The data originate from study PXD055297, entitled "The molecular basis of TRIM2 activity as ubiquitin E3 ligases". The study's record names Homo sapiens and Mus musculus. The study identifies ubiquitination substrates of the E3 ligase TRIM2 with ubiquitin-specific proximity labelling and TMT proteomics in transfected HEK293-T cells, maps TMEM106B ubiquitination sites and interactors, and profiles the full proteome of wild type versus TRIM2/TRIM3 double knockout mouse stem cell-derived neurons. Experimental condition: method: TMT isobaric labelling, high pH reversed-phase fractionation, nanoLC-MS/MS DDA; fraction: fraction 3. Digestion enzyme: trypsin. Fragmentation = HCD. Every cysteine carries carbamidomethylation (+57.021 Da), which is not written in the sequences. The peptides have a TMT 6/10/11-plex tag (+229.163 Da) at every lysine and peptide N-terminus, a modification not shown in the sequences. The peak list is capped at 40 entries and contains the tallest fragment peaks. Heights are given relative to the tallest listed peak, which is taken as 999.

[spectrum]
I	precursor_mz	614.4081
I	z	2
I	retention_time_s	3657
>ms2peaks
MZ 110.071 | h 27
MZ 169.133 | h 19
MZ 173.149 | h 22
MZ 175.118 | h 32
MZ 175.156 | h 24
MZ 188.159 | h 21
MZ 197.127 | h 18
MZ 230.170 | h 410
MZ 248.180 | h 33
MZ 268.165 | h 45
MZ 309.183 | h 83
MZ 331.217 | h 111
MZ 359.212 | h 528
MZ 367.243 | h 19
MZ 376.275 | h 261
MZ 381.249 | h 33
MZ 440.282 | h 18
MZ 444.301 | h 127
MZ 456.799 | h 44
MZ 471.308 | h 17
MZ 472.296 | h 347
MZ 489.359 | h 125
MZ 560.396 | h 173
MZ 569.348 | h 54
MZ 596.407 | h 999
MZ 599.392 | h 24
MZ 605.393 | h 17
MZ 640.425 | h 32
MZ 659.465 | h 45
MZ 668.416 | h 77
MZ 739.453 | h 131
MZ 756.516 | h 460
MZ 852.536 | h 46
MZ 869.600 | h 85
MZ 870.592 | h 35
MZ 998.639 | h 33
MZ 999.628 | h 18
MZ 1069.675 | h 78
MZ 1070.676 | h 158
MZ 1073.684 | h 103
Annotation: {"376.275": "y1", "489.359": "y2", "560.396": "y3", "659.465": "y4", "756.516": "y5", "869.600": "y6", "359.212": "b1", "472.296": "b2", "569.348": "b3", "668.416": "b4", "739.453": "b5", "852.536": "b6", "331.217": "a1", "444.301": "a2", "640.425": "a4", "169.133": "internal-PV-CO", "197.127": "internal-PV", "268.165": "internal-PVA", "381.249": "internal-LPVA", "230.170": "whole tag"}
Ranked matches:
1) ELPVAIK [low]
2) EIPVAIK [very low]
These differ only by I and L, which have the same mass.
Observed mass: 1226.802 Da